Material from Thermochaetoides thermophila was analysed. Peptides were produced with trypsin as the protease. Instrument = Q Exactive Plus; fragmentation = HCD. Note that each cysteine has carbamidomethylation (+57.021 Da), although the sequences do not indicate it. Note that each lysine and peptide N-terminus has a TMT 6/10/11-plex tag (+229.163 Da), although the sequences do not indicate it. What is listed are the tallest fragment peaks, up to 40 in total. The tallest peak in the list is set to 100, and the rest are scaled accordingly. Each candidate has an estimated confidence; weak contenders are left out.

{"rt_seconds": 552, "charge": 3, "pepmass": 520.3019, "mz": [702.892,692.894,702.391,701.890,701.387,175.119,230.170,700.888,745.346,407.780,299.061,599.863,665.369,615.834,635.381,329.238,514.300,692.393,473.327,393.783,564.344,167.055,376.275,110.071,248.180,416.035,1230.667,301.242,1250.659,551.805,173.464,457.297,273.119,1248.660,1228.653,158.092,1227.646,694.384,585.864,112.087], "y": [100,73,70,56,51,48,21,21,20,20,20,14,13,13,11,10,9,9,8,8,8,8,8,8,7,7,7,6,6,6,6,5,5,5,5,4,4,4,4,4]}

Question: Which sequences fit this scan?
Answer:
  VQKPESAADR	0.99

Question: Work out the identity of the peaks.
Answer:
m/z 175.119: y1+
m/z 745.346: y7+
m/z 551.805: y8++
m/z 1230.667: y9+
m/z 615.834: y9++
m/z 329.238: b1+
m/z 457.297: b2+
m/z 407.780: b3++
m/z 564.344: b6++
m/z 599.863: b7++
m/z 635.381: b8++
m/z 692.894: b9++
m/z 158.092: y1-NH3+
m/z 273.119: y2-NH3+
m/z 301.242: a1+
m/z 514.300: precursor-H2O+++
m/z 112.087: imm(R-NH3)
m/z 230.170: cleaved tag

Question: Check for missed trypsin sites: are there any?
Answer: None were missed.

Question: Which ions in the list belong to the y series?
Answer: y1, y7, y8 and y9.

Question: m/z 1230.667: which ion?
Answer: Ion: y9+. m/z: 1230.667. Corresponds to the last 9 residues (QKPESAADR), charge 1+.

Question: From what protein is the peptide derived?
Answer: Putative U4/U6 small nuclear ribonucleoprotein (CTHT_0002950, G0RZH2, Chaetomium thermophilum), residues 20 to 29.